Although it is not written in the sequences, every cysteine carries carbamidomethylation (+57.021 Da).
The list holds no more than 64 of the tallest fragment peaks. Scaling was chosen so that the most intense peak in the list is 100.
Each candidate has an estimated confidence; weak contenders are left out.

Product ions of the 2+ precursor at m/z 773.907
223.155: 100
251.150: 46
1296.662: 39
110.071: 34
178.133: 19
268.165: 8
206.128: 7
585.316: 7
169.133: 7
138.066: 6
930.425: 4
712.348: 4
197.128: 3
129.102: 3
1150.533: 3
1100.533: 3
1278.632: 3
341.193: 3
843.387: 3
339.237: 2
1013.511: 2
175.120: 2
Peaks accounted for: imm. H (110.071), y1-H2O+ (129.102), internal-PV-CO (169.133), internal-PV (197.128), a2+ (223.155), b2+ (251.150), internal-PVA (268.165), y3+ (341.193), y5+ (585.316), y8+ (930.425), y10+ (1100.533), y12+ (1296.662)
Ranked matches: {"HIPVAVTEDMIGHK": "high"}
PTMs: none; Theoretical neutral mass: 1545.7973 Da; Intensity explained: 83%; Bonds covered: 5 of 13; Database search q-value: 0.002; Neutral mass: 1545.799 Da; Order taken from the database: H1-I2, P3-V4, A5-V6, T7-D9, M10-I11, G12-K14

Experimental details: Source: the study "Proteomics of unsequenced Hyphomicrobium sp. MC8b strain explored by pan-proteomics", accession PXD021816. This one is from Hyphomicrobium sp. MC8b. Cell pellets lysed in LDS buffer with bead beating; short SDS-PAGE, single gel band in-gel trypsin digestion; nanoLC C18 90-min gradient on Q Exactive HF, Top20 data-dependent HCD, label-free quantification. Recorded for this sample: strain: MC8b; material: cells; medium: mineral minimal medium; time: exponential phase; genome: PRJEB40967. Cleaved with trypsin. Spectra from Q Exactive HF.